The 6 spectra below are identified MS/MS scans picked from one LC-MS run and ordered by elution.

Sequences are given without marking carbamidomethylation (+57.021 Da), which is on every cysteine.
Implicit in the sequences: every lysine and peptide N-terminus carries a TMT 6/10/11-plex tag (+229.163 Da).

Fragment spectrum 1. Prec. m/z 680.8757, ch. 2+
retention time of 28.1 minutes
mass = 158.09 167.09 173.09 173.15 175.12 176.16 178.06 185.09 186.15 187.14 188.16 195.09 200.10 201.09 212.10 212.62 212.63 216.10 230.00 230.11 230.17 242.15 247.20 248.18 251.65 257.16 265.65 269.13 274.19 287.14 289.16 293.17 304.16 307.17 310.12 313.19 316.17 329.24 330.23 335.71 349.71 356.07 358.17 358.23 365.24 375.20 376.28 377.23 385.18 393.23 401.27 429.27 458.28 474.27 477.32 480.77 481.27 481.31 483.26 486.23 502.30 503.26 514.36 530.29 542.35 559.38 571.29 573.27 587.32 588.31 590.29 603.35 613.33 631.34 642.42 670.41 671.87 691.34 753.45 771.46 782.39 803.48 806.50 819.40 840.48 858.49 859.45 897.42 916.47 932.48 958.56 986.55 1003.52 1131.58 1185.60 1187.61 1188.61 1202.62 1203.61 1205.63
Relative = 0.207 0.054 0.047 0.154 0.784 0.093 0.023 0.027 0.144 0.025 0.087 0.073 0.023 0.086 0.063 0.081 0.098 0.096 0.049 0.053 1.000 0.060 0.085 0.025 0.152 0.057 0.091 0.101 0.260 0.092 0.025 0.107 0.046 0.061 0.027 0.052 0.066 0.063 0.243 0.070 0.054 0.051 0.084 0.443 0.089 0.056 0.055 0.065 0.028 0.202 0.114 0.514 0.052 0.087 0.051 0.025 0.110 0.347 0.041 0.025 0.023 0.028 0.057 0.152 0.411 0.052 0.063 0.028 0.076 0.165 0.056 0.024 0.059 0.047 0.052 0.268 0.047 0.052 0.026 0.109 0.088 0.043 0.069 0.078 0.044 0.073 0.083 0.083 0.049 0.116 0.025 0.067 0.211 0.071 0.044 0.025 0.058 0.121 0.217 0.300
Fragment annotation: 175.12 y1, 304.16 y2, 375.20 y3, 503.26 y4, 590.29 y5, 691.34 y6, 819.40 y7, 932.48 y8, 1003.52 y9, 358.23 b1, 429.27 b2, 542.35 b3, 670.41 b4, 771.46 b5, 858.49 b6, 986.55 b7, 158.09 y1-17, 287.14 y2-17, 358.17 y3-17, 486.23 y4-17, 573.27 y5-17, 753.45 b5-18, 840.48 b6-18, 330.23 a1, 401.27 a2, 514.36 a3, 642.42 a4, 958.56 a7, 671.87 parent-18^2+, 313.19 internal-ALQ, 230.17 cleaved tag
Possible identities: {"QALQTSQAER": "firm, 99%"}
Formula: C53[13C]4H98N17[15N]O20
Monoisotopic mass: 1359.7309 Da
Explained intensity: 49%
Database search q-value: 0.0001
Order taken from the database: none

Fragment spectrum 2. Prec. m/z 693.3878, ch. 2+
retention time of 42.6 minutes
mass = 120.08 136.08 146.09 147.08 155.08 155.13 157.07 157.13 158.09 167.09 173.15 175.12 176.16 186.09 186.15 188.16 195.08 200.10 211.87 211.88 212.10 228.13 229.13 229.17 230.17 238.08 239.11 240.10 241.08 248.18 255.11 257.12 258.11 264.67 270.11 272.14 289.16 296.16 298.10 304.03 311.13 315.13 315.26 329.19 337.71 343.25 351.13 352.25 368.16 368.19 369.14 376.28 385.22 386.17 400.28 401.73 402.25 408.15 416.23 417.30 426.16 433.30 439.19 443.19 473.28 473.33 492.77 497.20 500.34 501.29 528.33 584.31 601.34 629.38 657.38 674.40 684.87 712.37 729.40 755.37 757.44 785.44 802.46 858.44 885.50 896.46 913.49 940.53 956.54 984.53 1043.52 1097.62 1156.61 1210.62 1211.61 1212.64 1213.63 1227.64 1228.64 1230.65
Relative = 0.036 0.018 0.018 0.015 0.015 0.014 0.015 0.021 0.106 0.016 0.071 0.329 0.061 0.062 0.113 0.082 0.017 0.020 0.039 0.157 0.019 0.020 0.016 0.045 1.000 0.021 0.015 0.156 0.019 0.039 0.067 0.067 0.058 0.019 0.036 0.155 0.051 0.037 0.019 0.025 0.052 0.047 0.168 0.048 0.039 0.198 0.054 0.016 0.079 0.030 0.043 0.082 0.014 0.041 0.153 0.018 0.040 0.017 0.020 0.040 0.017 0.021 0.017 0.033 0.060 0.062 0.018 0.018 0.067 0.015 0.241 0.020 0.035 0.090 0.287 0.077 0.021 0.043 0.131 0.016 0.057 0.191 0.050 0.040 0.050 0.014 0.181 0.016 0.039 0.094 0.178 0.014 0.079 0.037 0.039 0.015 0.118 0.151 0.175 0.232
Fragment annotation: 175.12 y1, 289.16 y2, 402.25 y3, 473.28 y4, 601.34 y5, 729.40 y6, 858.44 y7, 1043.52 y9, 343.25 b1, 400.28 b2, 528.33 b3, 657.38 b4, 785.44 b5, 913.49 b6, 984.53 b7, 1097.62 b8, 158.09 y1-17, 272.14 y2-17, 385.22 y3-17, 584.31 y5-17, 712.37 y6-17, 896.46 b6-17, 315.26 a1, 500.34 a3, 629.38 a4, 757.44 a5, 885.50 a6, 956.54 a7, 684.87 parent-17^2+, 315.13 internal-GQE, 368.16 internal-QEQ-18, 386.17 internal-QEQ, 443.19 internal-GQEQ, 230.17 cleaved tag
Possible identities: {"LGQEQQALNR": "firm, 99%"}
Formula: C55[13C]4H101N18[15N]O19
Monoisotopic mass: 1384.7626 Da
Explained intensity: 58%
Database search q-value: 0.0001
Order taken from the database: none

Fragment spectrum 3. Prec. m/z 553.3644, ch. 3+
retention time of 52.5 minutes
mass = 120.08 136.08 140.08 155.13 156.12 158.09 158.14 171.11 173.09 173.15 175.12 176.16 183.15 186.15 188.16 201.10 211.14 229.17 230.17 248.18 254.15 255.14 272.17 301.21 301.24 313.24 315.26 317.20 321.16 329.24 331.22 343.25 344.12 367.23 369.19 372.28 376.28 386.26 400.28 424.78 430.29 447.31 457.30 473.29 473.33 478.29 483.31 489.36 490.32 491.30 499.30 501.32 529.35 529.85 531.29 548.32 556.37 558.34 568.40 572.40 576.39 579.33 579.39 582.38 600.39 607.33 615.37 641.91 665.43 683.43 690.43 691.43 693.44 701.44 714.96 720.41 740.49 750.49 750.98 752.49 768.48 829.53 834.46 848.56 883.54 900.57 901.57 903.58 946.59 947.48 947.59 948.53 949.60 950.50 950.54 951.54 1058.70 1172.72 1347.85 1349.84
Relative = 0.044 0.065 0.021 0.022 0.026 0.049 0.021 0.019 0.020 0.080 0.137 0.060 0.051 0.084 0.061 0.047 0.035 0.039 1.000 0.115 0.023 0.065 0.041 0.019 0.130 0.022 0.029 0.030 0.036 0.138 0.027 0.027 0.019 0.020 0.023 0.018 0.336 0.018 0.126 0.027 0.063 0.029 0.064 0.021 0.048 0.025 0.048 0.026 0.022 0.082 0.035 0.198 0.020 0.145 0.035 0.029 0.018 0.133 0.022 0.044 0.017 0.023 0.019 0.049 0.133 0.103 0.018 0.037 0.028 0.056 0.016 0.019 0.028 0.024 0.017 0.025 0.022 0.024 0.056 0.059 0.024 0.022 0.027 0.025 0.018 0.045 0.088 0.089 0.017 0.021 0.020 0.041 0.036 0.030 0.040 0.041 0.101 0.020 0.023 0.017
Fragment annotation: 376.28 y1, 491.30 y2, 848.56 y3, 424.78 y3^2+, 1058.70 y5, 529.85 y5^2+, 579.39 y6^2+, 665.43 y8^2+, 329.24 b1, 400.28 b2, 501.32 b3, 600.39 b4, 641.91 b8^2+, 473.29 y2-18, 483.31 b3-18, 582.38 b4-18, 301.24 a1, 372.28 a2, 473.33 a3, 572.40 a4, 568.40 internal-PIK, 683.43 internal-PIKD, 230.17 cleaved tag
Possible identities: {"VATVPIKDK": "firm, 99%"}
Formula: C68[13C]12H139N14[15N]3O19
Monoisotopic mass: 1657.0747 Da
Explained intensity: 49%
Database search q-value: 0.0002
Order taken from the database: P5-I6
Probable second peptide in the scan: TFEINPR/2 at m/z 553.31, with 175.12 y1, 272.17 y2, 478.29 b2, 499.30 y4, 607.33 b3, 720.41 b4, 834.46 b5

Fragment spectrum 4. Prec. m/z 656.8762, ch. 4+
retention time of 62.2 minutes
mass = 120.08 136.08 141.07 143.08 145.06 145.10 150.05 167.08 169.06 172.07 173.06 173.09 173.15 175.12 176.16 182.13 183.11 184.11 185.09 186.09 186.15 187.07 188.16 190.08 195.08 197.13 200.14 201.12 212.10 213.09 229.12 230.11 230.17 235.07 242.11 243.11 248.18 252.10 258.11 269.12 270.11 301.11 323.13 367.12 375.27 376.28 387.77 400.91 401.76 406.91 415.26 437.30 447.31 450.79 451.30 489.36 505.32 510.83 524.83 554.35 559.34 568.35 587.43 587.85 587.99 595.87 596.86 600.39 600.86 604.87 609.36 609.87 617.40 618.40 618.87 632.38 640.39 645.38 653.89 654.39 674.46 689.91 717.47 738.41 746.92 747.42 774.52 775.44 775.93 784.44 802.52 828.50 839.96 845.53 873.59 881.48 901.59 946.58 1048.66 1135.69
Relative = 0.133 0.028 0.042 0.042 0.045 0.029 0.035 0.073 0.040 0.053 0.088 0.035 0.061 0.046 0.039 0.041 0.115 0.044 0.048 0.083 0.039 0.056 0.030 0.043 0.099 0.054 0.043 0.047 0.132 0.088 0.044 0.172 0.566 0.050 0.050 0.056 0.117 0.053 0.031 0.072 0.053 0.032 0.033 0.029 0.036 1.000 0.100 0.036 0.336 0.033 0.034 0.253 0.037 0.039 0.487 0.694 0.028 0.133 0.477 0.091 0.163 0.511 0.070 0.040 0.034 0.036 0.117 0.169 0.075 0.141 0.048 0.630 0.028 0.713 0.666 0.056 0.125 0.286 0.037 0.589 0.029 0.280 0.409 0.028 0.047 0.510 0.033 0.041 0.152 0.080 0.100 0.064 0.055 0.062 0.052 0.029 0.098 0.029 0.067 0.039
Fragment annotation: 376.28 y1, 489.36 y2, 618.40 y3, 717.47 y4, 845.53 y5, 946.58 y6, 587.43 b1, 674.46 b2, 802.52 b3, 401.76 b3^2+, 901.59 b4, 451.30 b4^2+, 1048.66 b5, 524.83 b5^2+, 1135.69 b6, 568.35 b6^2+, 618.87 b7^2+, 654.39 b8^2+, 689.91 b9^2+, 747.42 b10^2+, 775.93 b11^2+, 839.96 b12^2+, 600.39 y3-18, 828.50 y5-17, 559.34 b6-18^2+, 609.87 b7-18^2+, 645.38 b8-18^2+, 738.41 b10-18^2+, 881.48 b13-18^2+, 774.52 a3, 873.59 a4, 143.08 internal-AA, 145.06 internal-DG-28, 145.10 internal-TA-28, 173.06 internal-DG, 173.09 internal-TA, 186.09 internal-GQ, 187.07 internal-AD, 201.12 internal-VE-28, 212.10 internal-QT-18, 229.12 internal-VE, 230.11 internal-QT, 258.11 internal-AAD, 301.11 internal-DGQ, 120.08 F immonium, 230.17 cleaved tag
Possible identities: {"KSQVFSTAADGQTQVEIK": "firm, 99%"}
Formula: C107[13C]12H197N26[15N]3O36
Monoisotopic mass: 2623.4790 Da
Explained intensity: 76%
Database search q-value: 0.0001
Order taken from the database: none

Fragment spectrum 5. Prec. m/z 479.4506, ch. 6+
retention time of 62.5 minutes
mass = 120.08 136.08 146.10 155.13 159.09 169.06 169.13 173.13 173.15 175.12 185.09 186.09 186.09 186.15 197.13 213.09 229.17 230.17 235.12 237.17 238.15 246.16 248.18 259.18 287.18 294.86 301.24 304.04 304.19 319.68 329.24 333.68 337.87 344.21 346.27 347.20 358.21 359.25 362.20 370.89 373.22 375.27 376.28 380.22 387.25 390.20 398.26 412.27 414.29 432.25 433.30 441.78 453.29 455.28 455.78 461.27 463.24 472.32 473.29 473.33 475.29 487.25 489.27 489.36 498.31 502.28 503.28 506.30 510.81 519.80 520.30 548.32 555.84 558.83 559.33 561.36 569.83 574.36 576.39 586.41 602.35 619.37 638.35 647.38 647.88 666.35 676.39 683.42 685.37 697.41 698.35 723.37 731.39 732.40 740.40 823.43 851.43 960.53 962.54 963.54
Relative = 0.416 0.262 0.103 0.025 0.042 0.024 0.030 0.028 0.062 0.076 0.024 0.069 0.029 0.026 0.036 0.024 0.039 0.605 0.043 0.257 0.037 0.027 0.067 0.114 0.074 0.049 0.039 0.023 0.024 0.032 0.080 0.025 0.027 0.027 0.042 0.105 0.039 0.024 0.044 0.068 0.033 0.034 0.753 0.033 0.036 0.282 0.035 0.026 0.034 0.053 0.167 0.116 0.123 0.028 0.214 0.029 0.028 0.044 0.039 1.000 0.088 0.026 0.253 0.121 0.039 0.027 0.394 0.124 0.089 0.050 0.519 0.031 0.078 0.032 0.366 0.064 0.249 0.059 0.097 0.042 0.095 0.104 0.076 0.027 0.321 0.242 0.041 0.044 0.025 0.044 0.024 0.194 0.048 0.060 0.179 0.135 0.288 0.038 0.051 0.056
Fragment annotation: 376.28 y1, 433.30 y2, 548.32 y3, 453.29 y4^2+, 510.81 y5^2+, 559.33 y6^2+, 373.22 y6^3+, 387.25 b3^2+, 455.78 b4^2+, 304.19 b4^3+, 520.30 b5^2+, 347.20 b5^3+, 569.83 b6^2+, 380.22 b6^3+, 619.37 b7^2+, 647.88 b8^2+, 432.25 b8^3+, 697.41 b9^2+, 359.25 y1-17, 362.20 internal-FTI, 461.27 internal-VFTI, 685.37 internal-PDKD, 120.08 F immonium, 230.17 cleaved tag
Possible identities: {"KEGHEVVGVFTIPDKDGK": "firm, 99%"}
Formula: C119[13C]16H219N27[15N]4O36
Monoisotopic mass: 2870.6677 Da
Explained intensity: 40%
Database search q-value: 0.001
Order taken from the database: K1-G3, F10-I12

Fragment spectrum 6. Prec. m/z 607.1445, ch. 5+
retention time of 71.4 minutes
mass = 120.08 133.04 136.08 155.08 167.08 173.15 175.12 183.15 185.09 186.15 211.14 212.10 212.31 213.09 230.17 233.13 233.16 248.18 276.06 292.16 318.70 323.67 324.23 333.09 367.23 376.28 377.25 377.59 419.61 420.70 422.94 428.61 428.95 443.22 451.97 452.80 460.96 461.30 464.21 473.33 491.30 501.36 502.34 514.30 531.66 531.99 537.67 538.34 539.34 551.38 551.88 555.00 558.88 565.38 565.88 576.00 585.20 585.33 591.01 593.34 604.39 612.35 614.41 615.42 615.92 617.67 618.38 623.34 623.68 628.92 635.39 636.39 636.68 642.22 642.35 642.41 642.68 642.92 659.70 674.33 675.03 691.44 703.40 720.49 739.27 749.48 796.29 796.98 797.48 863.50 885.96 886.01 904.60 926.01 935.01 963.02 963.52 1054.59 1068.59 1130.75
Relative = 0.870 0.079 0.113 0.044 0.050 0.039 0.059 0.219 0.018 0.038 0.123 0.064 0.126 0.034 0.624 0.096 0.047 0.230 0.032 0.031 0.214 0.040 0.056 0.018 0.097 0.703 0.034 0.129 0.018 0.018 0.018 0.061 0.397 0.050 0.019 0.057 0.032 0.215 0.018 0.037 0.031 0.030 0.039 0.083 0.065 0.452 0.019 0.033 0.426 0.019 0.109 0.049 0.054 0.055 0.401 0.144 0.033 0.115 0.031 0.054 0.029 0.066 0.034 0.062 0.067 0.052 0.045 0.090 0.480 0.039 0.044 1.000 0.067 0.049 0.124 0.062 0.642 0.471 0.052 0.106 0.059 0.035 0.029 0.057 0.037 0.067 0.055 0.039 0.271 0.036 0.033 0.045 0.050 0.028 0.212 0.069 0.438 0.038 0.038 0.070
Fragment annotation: 376.28 y1, 539.34 y2, 636.39 y3, 318.70 y3^2+, 749.48 y4, 501.36 b3^2+, 1130.75 b4, 565.88 b4^2+, 377.59 b4^3+, 614.41 b5^2+, 642.92 b6^2+, 428.95 b6^3+, 691.44 b7^2+, 461.30 b7^3+, 797.48 b9^2+, 531.99 b9^3+, 585.33 b10^3+, 935.01 b11^2+, 623.68 b11^3+, 963.52 b12^2+, 642.68 b12^3+, 675.03 b13^3+, 1068.59 b14^2+, 618.38 y3-18, 926.01 b11-18^2+, 155.08 internal-PG, 183.15 internal-PL-28, 185.09 internal-PD-28, 211.14 internal-PL, 213.09 internal-PD, 276.06 internal-DC, 333.09 internal-CDG, 464.21 internal-PGPPD, 585.20 internal-PPDCD, 642.22 internal-PPDCDG, 120.08 F immonium, 133.04 C(cam) immonium, 136.08 Y immonium, 230.17 cleaved tag
Possible identities: {"KKGEPGPPDCDGPLFLPYK": "good, 90%"}
Formula: C129[13C]16H227N27[15N]4O36S
Monoisotopic mass: 3030.7024 Da
Explained intensity: 73%
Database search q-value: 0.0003
Order taken from the database: K1-G3, P8-D9

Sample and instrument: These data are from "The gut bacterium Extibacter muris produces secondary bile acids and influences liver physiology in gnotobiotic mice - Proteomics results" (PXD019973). The sample derives from Mus musculus. Recorded for this sample: material: liver. Protein digestion was performed with trypsin. Spectra were acquired on Q Exactive HF.